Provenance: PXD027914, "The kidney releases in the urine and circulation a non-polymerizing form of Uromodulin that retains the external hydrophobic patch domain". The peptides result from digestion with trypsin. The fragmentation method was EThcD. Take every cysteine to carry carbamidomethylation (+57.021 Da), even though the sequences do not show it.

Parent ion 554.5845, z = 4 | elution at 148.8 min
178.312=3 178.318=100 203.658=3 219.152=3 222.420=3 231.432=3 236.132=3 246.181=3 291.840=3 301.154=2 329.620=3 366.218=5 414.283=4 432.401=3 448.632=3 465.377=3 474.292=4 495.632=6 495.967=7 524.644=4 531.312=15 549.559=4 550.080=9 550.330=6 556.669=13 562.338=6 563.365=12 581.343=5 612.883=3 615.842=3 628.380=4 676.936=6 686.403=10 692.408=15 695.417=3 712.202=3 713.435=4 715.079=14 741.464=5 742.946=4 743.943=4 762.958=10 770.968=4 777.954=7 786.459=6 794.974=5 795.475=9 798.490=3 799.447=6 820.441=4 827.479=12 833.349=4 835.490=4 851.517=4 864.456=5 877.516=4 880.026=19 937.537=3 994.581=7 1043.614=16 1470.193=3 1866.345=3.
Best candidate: HLPVVEDGKLLGLLSIGDLVK, fair, 75%; HLPVVEDGKLIGLLSIGDLVK, speculative, 25%
These differ only by I and L, which have the same mass.
Neutral mass: 2214.309 Da
Annotated peaks under the best match:
mz,ion
246.181,y(2)
474.292,y(4)
531.312,y(5)
366.218,y(7)(2+)
770.968,y(15)(2+)
835.490,y(16)(2+)
628.380,z(6)
612.883,z(12)(2+)
676.936,z(13)(2+)
762.958,z(15)(2+)
827.479,z(16)(2+)
686.403,b(13)(2+)
742.946,b(14)(2+)
495.632,b(14)(3+)
786.459,b(15)(2+)
524.644,b(15)(3+)
562.338,b(16)(3+)
581.343,b(17)(3+)
563.365,c(5)
692.408,c(6)
864.456,c(8)
794.974,c(15)(2+)
851.517,c(16)(2+)
880.026,c(17)(2+)
937.537,c(18)(2+)
1043.614,c(20)(2+)
777.954,b(15)-17(2+)
550.080,precursor-18(4+)
550.330,precursor-17(4+)
495.967,b(14)(3+) 13C
795.475,c(15)(2+) 13C